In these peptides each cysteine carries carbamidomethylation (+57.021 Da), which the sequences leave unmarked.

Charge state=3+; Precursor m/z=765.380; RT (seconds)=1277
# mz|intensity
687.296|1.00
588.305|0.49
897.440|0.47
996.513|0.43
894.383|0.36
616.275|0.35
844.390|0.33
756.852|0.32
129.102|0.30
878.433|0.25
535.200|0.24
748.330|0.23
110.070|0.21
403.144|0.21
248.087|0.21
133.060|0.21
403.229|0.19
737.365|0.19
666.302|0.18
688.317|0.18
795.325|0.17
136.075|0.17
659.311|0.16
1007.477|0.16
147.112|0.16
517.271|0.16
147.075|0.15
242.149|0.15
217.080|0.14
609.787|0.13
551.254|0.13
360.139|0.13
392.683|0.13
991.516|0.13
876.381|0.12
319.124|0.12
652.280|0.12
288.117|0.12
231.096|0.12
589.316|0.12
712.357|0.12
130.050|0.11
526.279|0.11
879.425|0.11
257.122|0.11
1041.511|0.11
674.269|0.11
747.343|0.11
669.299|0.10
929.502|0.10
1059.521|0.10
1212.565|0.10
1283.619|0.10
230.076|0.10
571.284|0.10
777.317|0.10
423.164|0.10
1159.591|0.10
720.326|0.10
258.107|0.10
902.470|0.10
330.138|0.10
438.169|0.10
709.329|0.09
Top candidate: QGGSQSSYVLQTEELVANKQQ - 99%
PTMs: none | Monoisotopic mass: 2293.1186 Da | Intensity explained: 23% | Cleavages seen: 9 of 20 | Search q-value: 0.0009 | Protein match: Semenogelin-1 (SEMG1, P04279) | Residues: 187-207 | Observed mass: 2293.118 Da | Specificity: one end was not made by the enzyme | Stretches of unproven order: Q1-S4, Q5-Y8, V9-L10, T12-E13, E14-V16, K19-Q20
Identified fragments: 147.08 -> y1, 403.23 -> y3, 517.27 -> y4, 588.31 -> y5, 929.50 -> y8, 1159.59 -> y10, 330.14 -> b4, 795.33 -> b8, 1007.48 -> b10, 130.05 -> y1-17, 257.12 -> y2-18, 258.11 -> y2-17, 571.28 -> y5-17, 1041.51 -> y9-17, 777.32 -> b8-18, 876.38 -> b9-18, 360.14 -> internal-TEE, 136.08 -> imm(Y)

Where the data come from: Sample from Homo sapiens. The sample: material: sperm; extract: acid-extracted protamines, gel bands of protamine 1 and 2. Protease used: trypsin. The experiment used Orbitrap Fusion Lumos as its mass spectrometer.